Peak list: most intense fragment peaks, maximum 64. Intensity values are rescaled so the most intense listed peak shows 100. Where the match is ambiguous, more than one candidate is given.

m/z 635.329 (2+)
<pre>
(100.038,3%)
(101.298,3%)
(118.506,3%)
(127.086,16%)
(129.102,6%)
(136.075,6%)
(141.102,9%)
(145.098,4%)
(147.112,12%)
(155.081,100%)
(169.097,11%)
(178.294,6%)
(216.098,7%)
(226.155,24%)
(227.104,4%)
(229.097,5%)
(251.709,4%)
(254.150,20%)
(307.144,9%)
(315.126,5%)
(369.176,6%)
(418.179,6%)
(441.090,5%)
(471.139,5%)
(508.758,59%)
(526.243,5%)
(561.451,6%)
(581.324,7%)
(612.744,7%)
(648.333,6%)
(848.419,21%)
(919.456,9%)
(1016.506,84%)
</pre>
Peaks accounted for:
- 147.112: y(1)+ +K
- 307.144: y(2)+ +C(cam)
- 648.333: y(5)+ +LVE
- 848.419: y(7)+ +AE
- 919.456: y(8)+ +A
- 1016.506: y(9)+ +P
- 508.758: y(9)++
- 155.081: b(2)+ +GP
- 254.150: b(3)+ +V
- 129.102: y(1)-H2O+
- 418.179: y(3)-H2O+
- 127.086: a(2)+
- 226.155: a(3)+
- 141.102: int. PA-CO
- 169.097: int. PA
- 369.176: int. PAAE
Top candidate: GPVPAAELVEC(cam)K
Reliability: near certain
PTMs: carbamidomethylation on C11 | Molecular formula: C55H92N14O18S | Intensity explained: 82% | Backbone bonds with an ion: 7 of 11 | Precursor neutral mass: 1268.643 Da | Order taken from the database: G1-P2, A6-E7, L8-E10

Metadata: The sample is from Xenopus laevis. The proteins were cleaved with trypsin. Measurements were performed with Orbitrap Fusion Lumos as the instrument.